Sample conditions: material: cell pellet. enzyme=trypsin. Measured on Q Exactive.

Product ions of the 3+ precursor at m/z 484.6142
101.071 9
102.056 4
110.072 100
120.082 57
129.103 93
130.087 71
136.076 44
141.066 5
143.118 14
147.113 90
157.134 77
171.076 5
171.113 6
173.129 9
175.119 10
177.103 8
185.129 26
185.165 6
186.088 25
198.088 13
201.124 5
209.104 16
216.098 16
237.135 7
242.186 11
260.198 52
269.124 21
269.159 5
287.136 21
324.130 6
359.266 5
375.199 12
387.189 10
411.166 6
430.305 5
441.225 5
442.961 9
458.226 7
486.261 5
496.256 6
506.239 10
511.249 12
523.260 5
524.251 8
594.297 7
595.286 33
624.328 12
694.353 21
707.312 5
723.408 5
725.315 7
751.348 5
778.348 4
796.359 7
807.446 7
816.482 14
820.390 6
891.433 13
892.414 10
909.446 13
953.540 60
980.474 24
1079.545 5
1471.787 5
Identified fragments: y1 +K (147.113); y2 +L (260.198); y3 +V (359.266); y4 +A (430.305); y8 (816.482); y9 +H (953.540); b2 +LA (185.129); b9 (909.446); y1-H2O (129.103); y1-NH3 (130.087); y2-H2O (242.186); b9-H2O (891.433); b9-NH3 (892.414); a2 (157.134); int AV-CO (143.118); int AV (171.113); int TV-CO (173.129); int AN (186.088); int NT-H2O (198.088); int TV (201.124); int HA (209.104); int NT (216.098); int VH (237.135); int ANT-H2O (269.124); int ANT (287.136); int HAD (324.130); int ADSI (387.189); int HADS (411.166); immonium H (110.072)
Ranking:
- LANTVHADSIAVLK 99%
PTMs: none
Elemental formula: C64H110N18O20
Theoretical neutral mass: 1450.8144 Da
Intensity explained: 68%
Bonds covered: 8 of 13
From protein: ABC transporter ATP-binding protein/permease (FUT82_04290, A0A0B7GVY7)
Precursor neutral mass: 1450.821 Da
Residues whose order the peaks leave open: L1-A2, N3-V5, A7-S9